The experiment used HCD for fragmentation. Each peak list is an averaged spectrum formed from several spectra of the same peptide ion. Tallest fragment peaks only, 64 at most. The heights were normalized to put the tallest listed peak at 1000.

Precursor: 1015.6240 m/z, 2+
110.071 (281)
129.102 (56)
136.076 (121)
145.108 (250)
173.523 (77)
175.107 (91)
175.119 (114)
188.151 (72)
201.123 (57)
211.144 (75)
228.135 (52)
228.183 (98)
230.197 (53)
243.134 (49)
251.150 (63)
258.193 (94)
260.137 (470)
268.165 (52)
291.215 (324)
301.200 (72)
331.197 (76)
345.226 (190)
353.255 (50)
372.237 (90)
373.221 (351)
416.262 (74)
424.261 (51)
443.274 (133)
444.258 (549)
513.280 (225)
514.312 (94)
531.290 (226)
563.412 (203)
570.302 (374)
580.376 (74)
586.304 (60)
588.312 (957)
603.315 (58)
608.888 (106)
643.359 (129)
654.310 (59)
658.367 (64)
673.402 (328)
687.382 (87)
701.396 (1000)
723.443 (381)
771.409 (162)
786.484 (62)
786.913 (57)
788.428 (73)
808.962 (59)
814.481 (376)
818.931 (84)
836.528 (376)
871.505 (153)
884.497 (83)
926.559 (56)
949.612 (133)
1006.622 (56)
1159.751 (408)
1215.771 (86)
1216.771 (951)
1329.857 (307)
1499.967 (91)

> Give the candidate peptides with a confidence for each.
- (itraq4)-DIASGLIGPLIIC(cam)K(itraq4)K(itraq4) | high

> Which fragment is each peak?
145.108 -> intact tag; 211.144 -> internal-PL; 260.137 -> b1; 268.165 -> internal-IGP; 291.215 -> y1; 345.226 -> a2; 373.221 -> b2; 416.262 -> a3; 444.258 -> b3; 513.280 -> b4-H2O; 531.290 -> b4; 563.412 -> y2; 570.302 -> b5-H2O; 580.376 -> y7^2; 588.312 -> b5; 608.888 -> y8^2; 673.402 -> a6; 701.396 -> b6; 723.443 -> y3; 786.484 -> a7; 814.481 -> b7; 836.528 -> y4; 871.505 -> b8; 949.612 -> y5; 1006.622 -> prec-H2O^2; 1159.751 -> y7; 1216.771 -> y8; 1329.857 -> y9; 1499.967 -> y11

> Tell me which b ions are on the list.
b1, b2, b3, b4, b5, b6, b7 and b8.

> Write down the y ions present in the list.
y1, y2, y3, y4, y5, y7, y8, y9 and y11.

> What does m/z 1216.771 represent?
Peak at m/z 1216.771, assigned y8: the last 8 residues (GPLIICKK), charge 1+.